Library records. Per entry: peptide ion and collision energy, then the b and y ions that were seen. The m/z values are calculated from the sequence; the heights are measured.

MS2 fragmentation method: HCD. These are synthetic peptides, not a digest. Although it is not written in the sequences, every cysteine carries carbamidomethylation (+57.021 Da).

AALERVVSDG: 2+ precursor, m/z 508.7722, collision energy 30
143.081 49 b2
191.066 55 y2
256.166 10 b3
278.098 56 y3
320.692 7 b6^2+
377.167 6 y4
437.735 16 y8^2+
471.256 9 b9^2+
476.235 4 y5
541.309 17 b5
632.336 22 y6
640.378 46 b6
739.446 100 b7
761.379 69 y7
826.478 38 b8
874.463 94 y8
941.505 6 b9
945.500 18 y9

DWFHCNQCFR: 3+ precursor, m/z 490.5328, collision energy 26
175.119 8 y1
302.114 14 b2
322.187 7 y2
430.661 2 b6^2+
442.679 2 y6^2+
482.218 21 y3
494.690 1 b7^2+
511.208 21 y7^2+
584.742 100 y8^2+
610.277 3 y4
677.782 2 y9^2+
724.320 2 y5
860.314 2 b6
884.350 18 y6
988.373 2 b7

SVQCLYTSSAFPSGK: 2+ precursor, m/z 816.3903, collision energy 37
147.113 4 y1
187.108 14 b2
204.134 16 y2
291.166 16 y3
315.166 11 b3
388.219 100 y4
475.197 7 b4
535.287 19 y5
588.281 1 b5
606.325 5 y6
693.357 6 y7
780.389 10 y8
881.436 14 y9
1044.500 13 y10
1157.584 3 y11
1317.614 2 y12

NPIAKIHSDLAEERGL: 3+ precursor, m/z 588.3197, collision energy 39
132.102 34 y1
189.123 10 y2
212.103 15 b2
325.187 18 b3
345.224 20 y3
474.267 60 y4
563.778 57 y10^2+
603.310 45 y5
620.320 13 y11^2+
674.347 83 y6
684.367 15 y12^2+
719.886 43 y13^2+
776.428 20 y14^2+
787.431 65 y7
816.429 4 b15^2+
824.954 4 y15^2+
902.458 42 y8
989.490 100 y9
1126.549 62 y10
1239.633 14 y11

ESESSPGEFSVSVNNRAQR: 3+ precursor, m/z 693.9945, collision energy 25
217.082 4 b2
346.124 2 b3
472.755 1 y8^2+
520.189 1 b5
565.805 3 y10^2+
639.339 8 y11^2+
703.860 2 y12^2+
732.371 7 y13^2+
780.898 100 y14^2+
824.414 18 y15^2+
867.930 20 y16^2+
932.451 8 y17^2+
975.967 1 y18^2+

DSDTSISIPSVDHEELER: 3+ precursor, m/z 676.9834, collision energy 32
175.119 3 y1
203.066 7 b2
318.093 5 b3
406.698 2 y6^2+
417.246 2 y3
419.141 7 b4
464.212 2 y7^2+
506.173 2 b5
513.746 4 y8^2+
546.288 3 y4
557.262 8 y9^2+
605.789 100 y10^2+
619.257 1 b6
662.331 7 y11^2+
675.331 4 y5
705.847 8 y12^2+
762.389 4 y13^2+
805.905 2 y14^2+
812.390 12 y6
927.417 9 y7
1026.485 3 y8
1113.517 5 y9
1210.570 35 y10
1410.686 2 y12

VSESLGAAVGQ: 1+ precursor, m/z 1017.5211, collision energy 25
147.076 2 y1
204.098 9 y2
303.166 8 y3
316.150 2 b3
374.203 12 y4
403.182 3 b4
445.241 10 y5
502.262 31 y6
516.266 8 b5
573.288 7 b6
615.346 14 y7
644.325 33 b7
702.378 9 y8
715.362 100 b8
814.430 67 b9
831.421 3 y9
871.452 19 b10
918.453 1 y10

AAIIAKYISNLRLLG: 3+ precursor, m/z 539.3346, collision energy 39
143.081 32 b2
189.123 5 y2
256.166 31 b3
369.250 8 b4
440.287 5 b5
458.309 13 y4
571.393 19 y5
579.848 1 b11^2+
588.859 19 y10^2+
624.377 12 y11^2+
657.898 3 b12^2+
680.919 6 y12^2+
685.436 25 y6
714.440 2 b13^2+
731.445 9 b7
737.461 3 y13^2+
772.468 98 y7
885.552 67 y8
1048.615 100 y9
1176.710 13 y10
1247.747 13 y11

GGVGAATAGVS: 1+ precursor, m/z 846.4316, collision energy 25
214.119 1 b3
262.140 5 y3
271.140 4 b4
333.177 5 y4
342.177 27 b5
413.214 57 b6
434.225 35 y5
505.262 19 y6
514.262 56 b7
576.299 4 y7
585.299 64 b8
633.320 9 y8
642.321 64 b9
732.389 3 y9
741.389 100 b10

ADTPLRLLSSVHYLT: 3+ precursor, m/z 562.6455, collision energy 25
120.066 13 y1
187.071 24 b2
233.150 3 y2
288.119 19 b3
327.682 1 b6^2+
384.224 5 b7^2+
396.213 2 y3
403.706 2 y7^2+
440.766 6 b8^2+
484.282 2 b9^2+
594.840 2 y10^2+
632.340 2 y5
645.862 5 b12^2+
651.382 7 y11^2+
654.357 2 b6
699.909 100 y12^2+
719.372 6 y6
727.394 9 b13^2+
750.433 44 y13^2+
767.441 7 b7
783.936 12 b14^2+
806.404 25 y7
807.946 11 y14^2+
880.525 2 b8
919.488 1 y8

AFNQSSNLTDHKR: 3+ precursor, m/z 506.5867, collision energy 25
175.119 3 y1
219.113 18 b2
220.640 1 y3^2+
303.214 1 y2
333.156 4 b3
385.219 1 y6^2+
440.273 4 y3
461.214 2 b4
485.757 9 y8^2+
529.273 31 y9^2+
555.300 2 y4
593.302 15 y10^2+
650.324 100 y11^2+
656.347 2 y5
723.858 4 y12^2+
1057.538 3 y9